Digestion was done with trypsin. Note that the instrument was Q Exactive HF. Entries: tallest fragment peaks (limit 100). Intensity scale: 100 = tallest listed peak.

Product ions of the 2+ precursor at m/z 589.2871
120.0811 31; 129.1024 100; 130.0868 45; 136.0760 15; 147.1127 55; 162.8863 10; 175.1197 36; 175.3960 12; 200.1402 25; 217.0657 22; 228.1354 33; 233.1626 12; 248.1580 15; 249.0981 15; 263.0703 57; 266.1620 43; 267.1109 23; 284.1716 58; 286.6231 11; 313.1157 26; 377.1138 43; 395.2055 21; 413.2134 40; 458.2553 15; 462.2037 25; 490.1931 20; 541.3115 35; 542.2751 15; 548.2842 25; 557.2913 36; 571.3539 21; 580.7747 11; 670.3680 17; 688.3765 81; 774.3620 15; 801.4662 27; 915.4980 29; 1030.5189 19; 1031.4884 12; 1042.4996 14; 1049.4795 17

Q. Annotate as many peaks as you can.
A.
147.1127: y1 +K
284.1716: y2 +H
413.2134: y3 +E
541.3115: y4 +K
688.3765: y5 +F
801.4662: y6 +I
915.4980: y7 +N
458.2553: y7²⁺
1030.5189: y8 +D
263.0703: b2 +M[+15.9949]D
377.1138: b3 +N
490.1931: b4 +I
129.1024: y1-H2O
130.0868: y1-NH3
266.1620: y2-H2O
395.2055: y3-H2O
670.3680: y5-H2O
313.1157: b3-CH4SO
462.2037: a4
557.2913: precursor-CH4SO²⁺
580.7747: precursor-NH3²⁺
200.1402: internal NI-CO
228.1354: internal NI
249.0981: internal EH-H2O
267.1109: internal EH
542.2751: internal FKEH
120.0811: F immonium

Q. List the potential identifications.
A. M[+15.9949]DNIFKEHK, probability 0.99

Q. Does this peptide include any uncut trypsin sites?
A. The chain stayed uncut after K6, which makes 1.

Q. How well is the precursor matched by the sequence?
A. We calculate m/z 589.2871, so the error is -0.1 ppm.